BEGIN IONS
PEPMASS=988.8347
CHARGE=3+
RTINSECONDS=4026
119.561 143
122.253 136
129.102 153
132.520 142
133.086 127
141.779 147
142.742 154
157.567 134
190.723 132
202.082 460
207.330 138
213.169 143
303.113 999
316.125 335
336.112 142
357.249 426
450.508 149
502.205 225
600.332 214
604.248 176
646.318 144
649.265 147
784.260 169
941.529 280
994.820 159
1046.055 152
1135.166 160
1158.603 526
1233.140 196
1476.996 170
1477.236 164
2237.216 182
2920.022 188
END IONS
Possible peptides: {"NSNWFPEGSKPFIYQEVIDLGGEPIK": "90%"}
Modifications: none | Formula: C138H202N32O41 | Precursor mass error: +4.0 ppm | Bonds covered: 7 of 25 | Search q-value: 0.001 | Source protein: Alpha-amylase 1A (AMY1A, P0DUB6) | Position in protein: 233-258 | Neutral mass: 2963.482 Da | Peptide ends: one end was not made by the enzyme
Fragment assignments:
* 129.102 = y1-H2O
* 202.082 = b2
* 316.125 = b3
* 357.249 = y3
* 502.205 = b4
* 600.332 = y6
* 649.265 = b5
* 941.529 = y9
* 1158.603 = y21 2+

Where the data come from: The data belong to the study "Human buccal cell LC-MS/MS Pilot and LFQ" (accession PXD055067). Origin (species): Homo sapiens. The sample: material: buccal epithelial cells; clinical group: healthy control. For digestion, trypsin was used. Acquisition: HCD on Q Exactive HF-X.